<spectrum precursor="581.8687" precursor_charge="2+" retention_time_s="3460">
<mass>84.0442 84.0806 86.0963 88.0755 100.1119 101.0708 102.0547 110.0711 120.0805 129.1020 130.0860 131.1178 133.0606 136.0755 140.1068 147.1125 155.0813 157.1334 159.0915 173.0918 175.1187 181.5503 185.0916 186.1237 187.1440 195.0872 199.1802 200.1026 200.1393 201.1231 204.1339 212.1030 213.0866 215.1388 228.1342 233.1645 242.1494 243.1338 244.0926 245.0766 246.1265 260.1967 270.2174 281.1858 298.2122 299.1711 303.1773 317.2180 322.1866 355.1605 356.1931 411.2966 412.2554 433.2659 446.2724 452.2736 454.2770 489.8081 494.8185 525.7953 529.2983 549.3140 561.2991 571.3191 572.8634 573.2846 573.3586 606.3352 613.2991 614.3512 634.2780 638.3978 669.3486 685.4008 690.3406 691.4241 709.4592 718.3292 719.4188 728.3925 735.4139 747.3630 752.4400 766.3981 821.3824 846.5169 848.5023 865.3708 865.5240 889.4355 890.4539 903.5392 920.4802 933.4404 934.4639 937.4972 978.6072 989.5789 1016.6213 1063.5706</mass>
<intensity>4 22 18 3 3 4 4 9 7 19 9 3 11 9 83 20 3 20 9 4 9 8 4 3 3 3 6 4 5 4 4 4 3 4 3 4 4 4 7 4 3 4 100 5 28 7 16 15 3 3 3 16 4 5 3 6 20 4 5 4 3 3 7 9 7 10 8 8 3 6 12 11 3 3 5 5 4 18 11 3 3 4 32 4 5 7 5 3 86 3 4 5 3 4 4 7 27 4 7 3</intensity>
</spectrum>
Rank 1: K(prop)LLNK(prop)HGIK - probable
Mods: propionylation on K1 and propionylation on K5; Molecular formula: C54H95N15O13; Precursor error: -0.5 ppm; Matched intensity: 57%; Bonds covered: 8 of 8; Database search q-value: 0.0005; Source protein: Ribosomal L1 domain-containing protein 1 (RSL1D1, O76021); Protein positions: 116-124; Observed mass: 1161.723 Da; Order taken from the database: none
Labelled peaks: 84.0806 (immonium K-17); 86.0963 (immonium L/I); 110.0711 (immonium H); 129.1020 (y1-18); 130.0860 (y1-17); 147.1125 (y1); 157.1334 (a1); 195.0872 (int(HG)); 200.1393 (int(LN-28)); 228.1342 (int(LN)); 260.1967 (y2); 270.2174 (a2); 281.1858 (b2-17); 298.2122 (b2); 299.1711 (int(NK(prop))); 317.2180 (y3); 322.1866 (int(K(prop)H)); 411.2966 (b3); 412.2554 (int(LNK(prop))); 433.2659 (y7^2); 452.2736 (b7^2); 454.2770 (y4); 489.8081 (y8^2); 549.3140 (int(LNK(prop)H)); 572.8634 (precursor-18^2); 573.3586 (precursor-17^2); 638.3978 (y5); 709.4592 (b5); 735.4139 (y6-17); 752.4400 (y6); 846.5169 (b6); 848.5023 (y7-17); 865.5240 (y7); 903.5392 (b7); 978.6072 (y8); 1016.6213 (b8)

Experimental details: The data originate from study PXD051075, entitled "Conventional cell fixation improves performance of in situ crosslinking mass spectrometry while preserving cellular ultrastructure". Organisms in this study: Escherichia coli and Homo sapiens. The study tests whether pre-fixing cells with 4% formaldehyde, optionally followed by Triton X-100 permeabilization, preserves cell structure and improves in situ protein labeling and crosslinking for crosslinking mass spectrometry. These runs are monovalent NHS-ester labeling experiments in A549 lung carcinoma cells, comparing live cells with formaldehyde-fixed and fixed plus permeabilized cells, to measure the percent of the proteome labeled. The digest was prepared with trypsin. Which instrument and fragmentation? Orbitrap Eclipse and HCD.